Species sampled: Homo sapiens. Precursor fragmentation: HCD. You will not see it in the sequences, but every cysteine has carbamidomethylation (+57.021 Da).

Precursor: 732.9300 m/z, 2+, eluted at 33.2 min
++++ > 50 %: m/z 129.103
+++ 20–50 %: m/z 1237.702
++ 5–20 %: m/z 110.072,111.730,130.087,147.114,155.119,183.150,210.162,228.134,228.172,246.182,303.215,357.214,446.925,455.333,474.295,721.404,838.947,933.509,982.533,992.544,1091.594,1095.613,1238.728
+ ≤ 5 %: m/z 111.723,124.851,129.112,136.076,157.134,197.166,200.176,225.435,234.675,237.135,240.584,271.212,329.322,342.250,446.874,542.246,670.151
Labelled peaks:
- y_1, 147.11
- y_2, 246.18
- y_4, 474.30
- y_9, 982.53
- y_10, 1095.61
- y_12, 1237.70
- b_2, 228.17
- y_1-H2O, 129.10
- y_1-NH3, 130.09
- y_3-H2O, 357.21
- b_2-H2O, 210.16
- a_2, 200.18
- a_3, 271.21
- imm. H, 110.07
Putative IDs:
#1 KVAALGSNLHVEVK: 90%
Modified residues: none; Calculated monoisotopic mass: 1463.8460 Da; Precursor mass error: -0.4 ppm; Share of listed intensity explained: 63%; Bonds covered: 6 of 13; Protein match: Butyrophilin subfamily 3 member A2 (BTN3A2, P78410); Taxon: Homo sapiens; Measured neutral mass: 1463.845 Da